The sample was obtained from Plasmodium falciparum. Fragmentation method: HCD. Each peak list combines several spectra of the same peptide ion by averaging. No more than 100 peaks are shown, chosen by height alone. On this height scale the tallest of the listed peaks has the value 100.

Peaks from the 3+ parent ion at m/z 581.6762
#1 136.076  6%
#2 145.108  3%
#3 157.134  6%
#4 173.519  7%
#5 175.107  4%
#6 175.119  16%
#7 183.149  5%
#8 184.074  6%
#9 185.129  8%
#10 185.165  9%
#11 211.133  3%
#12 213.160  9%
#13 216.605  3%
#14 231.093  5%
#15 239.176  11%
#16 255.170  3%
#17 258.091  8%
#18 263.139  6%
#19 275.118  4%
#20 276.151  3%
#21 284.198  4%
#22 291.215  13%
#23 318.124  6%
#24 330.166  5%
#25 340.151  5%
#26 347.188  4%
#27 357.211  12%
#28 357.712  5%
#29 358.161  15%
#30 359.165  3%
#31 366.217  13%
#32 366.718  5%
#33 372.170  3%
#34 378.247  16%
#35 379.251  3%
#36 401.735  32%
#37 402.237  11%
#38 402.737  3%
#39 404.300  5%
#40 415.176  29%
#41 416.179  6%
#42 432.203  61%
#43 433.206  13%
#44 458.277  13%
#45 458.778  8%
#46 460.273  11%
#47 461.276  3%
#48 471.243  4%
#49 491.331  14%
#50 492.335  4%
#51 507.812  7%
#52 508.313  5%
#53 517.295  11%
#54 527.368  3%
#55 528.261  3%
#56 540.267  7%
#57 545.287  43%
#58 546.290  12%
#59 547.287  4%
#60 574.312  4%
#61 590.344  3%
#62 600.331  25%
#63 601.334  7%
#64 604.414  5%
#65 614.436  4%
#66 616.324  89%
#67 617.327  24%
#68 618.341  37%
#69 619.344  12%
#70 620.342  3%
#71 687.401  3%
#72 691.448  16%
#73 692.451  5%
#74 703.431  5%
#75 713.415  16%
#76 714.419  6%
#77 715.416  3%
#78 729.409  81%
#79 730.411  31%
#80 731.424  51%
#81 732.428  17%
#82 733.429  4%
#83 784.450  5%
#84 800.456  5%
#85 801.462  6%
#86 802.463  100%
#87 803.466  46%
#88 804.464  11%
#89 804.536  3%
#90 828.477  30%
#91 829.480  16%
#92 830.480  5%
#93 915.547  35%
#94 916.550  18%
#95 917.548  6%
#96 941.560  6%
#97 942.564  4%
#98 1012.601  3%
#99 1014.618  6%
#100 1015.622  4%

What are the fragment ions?
b7 802.463, y5 616.324, y6 729.409, y3 432.203, b6 731.424, b7 isotope 803.466, y4 545.287, b5 618.341, b8 915.547, y6 isotope 730.411, y7 828.477, y3-NH3 415.176, b5-H2O 600.331, y5 isotope 617.327, b8 isotope 916.550, b6 isotope 732.428, b6-H2O 713.415, y7 isotope 829.480, y1 175.119, y3 isotope 433.206, b5 isotope 619.344, y4 isotope 546.290, b4 517.295, b3 460.273, b7 2nd isotope 804.464, int(LV-CO) 185.165, int(LV) 213.160, int(PC[Carbamidomethyl]) 258.091, int(AL) 185.129, b5-H2O isotope 601.334, b9 1014.618, b8 2nd isotope 917.548, int(AL-CO) 157.134, y3-NH3 isotope 416.179, b6-H2O isotope 714.419, y2-NH3 318.124, y8 941.560, b7-H2O 784.450, y7 2nd isotope 830.480, a6 703.431, b2 347.188, b6 2nd isotope 733.429, b9 isotope 1015.622, int(ALV) 284.198, y8 isotope 942.564, y4 2nd isotope 547.287, b5 2nd isotope 620.342, y3++ 216.605, y9 1012.601, y4-NH3 528.261, intact tag 145.108, b1 276.151, b6-H2O 2nd isotope 715.416, b3 isotope 461.276, a5 590.344

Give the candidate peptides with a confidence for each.
1) [iTRAQ4plex]-MALGTLALVLALPC[Carbamidomethyl]R (prob. 99%)